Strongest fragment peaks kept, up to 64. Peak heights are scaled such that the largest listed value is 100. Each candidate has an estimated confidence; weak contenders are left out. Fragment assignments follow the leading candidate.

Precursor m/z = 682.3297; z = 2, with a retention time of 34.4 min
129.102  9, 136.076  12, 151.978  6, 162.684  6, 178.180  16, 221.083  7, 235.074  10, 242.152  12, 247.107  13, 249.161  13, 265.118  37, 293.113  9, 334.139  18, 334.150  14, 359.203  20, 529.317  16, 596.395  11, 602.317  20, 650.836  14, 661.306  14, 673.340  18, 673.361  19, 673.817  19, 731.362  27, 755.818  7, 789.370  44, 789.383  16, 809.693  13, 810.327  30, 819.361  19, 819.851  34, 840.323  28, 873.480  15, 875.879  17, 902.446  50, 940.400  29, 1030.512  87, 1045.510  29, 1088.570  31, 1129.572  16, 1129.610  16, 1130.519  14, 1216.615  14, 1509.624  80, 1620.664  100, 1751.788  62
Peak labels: 235.07 b2+, 334.14 b3+, 661.31 y5+, 673.82 parent-NH3++, 789.37 y6+, 902.45 y7+, 1030.51 y8+, 1129.57 y9+, 1216.62 y10+
Best match: M(ox)SVQIQELEDR
Confidence in the match: very strong, 99%
Monoisotopic mass: 1362.6449 Da
Precursor mass error: -0.1 ppm
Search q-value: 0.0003
Source protein: GM01970p (Rrp46, Q95TW1)
Location: 102-112
Taxon: Drosophila melanogaster
Precursor neutral mass: 1362.645 Da
Residues the ladder does not order: E7-R11

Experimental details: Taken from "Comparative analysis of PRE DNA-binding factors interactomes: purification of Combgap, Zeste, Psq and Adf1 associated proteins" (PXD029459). Derived from Drosophila melanogaster. Sample details: strain: S2 cells; material: nuclear extract; extract: immunoprecipitation eluate. Proteolysis was carried out with trypsin. The spectra were recorded on Orbitrap Fusion Lumos.